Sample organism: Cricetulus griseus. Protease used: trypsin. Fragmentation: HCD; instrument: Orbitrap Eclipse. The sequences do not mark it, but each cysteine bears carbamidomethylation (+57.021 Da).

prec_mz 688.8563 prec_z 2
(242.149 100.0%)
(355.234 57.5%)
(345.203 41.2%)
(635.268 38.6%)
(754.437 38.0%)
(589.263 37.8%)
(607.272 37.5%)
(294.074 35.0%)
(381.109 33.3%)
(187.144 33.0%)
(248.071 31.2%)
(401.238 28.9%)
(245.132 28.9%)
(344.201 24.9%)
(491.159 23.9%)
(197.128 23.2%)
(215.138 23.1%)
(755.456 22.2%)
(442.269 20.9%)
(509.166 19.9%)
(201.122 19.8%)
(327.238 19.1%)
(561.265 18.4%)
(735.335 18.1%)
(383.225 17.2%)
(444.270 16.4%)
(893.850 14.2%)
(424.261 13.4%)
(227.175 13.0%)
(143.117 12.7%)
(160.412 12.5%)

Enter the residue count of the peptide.
Its length is 13 residues.

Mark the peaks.
b3 242.15 | b4 355.23 | y2 294.07 | y3 381.11 | int(ILSS) 401.24 | y4-H2O 491.16 | b8 755.46 | int(SLLQ) 442.27 | y4 509.17 | a4 327.24 | y6 735.34

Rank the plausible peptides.
#1 GAIILSSLLQSCD - secure

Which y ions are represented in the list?
y2, y3, y4 and y6.

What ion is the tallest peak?
m/z 242.149 is due to b3, that is, the first 3 residues (GAI), charge 1+.

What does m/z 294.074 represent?
The peak at m/z 294.074 is assigned to y2, which represents the last 2 residues (CD), charge 1+.